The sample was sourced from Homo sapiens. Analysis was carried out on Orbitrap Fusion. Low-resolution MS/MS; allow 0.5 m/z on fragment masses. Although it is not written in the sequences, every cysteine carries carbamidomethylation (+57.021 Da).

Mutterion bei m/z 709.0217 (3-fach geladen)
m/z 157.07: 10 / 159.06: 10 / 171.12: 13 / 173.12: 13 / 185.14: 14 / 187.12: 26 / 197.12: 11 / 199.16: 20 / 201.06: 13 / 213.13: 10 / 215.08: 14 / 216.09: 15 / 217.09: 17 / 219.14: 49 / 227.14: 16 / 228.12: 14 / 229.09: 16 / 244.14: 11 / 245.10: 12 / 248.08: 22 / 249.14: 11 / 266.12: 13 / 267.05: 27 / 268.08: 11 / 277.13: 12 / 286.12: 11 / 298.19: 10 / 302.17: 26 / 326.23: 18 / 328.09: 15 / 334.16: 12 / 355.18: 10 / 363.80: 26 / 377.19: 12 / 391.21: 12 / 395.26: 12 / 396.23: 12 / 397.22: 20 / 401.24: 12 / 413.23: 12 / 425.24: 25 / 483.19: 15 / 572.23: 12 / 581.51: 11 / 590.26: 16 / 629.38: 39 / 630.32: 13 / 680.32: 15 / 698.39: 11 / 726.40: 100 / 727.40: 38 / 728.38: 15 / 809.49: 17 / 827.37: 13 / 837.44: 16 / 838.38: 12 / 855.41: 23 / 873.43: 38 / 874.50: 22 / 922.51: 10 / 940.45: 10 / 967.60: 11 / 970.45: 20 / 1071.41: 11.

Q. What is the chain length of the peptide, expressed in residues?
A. Residue count: 18.

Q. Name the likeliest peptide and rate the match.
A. EK(+8)FEGVELNTDEPPMVFK(+8) 99%

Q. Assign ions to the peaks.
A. 266.12 is b2+, 302.17 is y2+, 363.80 is y6++, 401.24 is y3+, 413.23 is b3+, 629.38 is y5+, 630.32 is y5+ 13C, 680.32 is b6-H2O+, 698.39 is b6+, 726.40 is y6+, 727.40 is y6+ 13C, 827.37 is b7+, 837.44 is y7-H2O+, 855.41 is y7+, 940.45 is b8+, 970.45 is y8+, 1071.41 is y9+

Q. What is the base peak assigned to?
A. The peak at m/z 726.40 is the ion y6+, which here means the last 6 residues (PPMVFK), charge 1+.

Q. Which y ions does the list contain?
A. y2, y3, y5, y6, y7, y8 and y9.